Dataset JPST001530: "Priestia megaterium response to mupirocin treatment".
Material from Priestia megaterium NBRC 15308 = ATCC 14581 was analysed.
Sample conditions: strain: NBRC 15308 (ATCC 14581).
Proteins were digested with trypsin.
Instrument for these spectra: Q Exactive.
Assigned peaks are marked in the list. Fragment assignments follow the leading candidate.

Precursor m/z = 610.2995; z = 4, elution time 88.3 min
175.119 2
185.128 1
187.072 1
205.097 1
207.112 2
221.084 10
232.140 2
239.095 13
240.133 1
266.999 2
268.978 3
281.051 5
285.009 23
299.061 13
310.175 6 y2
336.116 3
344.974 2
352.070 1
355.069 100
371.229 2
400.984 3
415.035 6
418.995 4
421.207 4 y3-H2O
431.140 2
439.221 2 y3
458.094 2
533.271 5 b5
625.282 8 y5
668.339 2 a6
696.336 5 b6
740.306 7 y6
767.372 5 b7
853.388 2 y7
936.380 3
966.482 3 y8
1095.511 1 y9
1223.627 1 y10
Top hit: KFGAEYAYGDIKEIIDGEEYK - secure
Modifications: none | Molecular formula: C112H164N24O37 | Precursor mass error: -0.0 ppm | Matched intensity: 19% | Protein: Thioredoxin reductase (trxB, A0A0B6AAU2) | Precursor neutral mass: 2437.169 Da | Order not fixed by the main ion series: K1-E5, Y8-I11, G17-E18, Y20-K21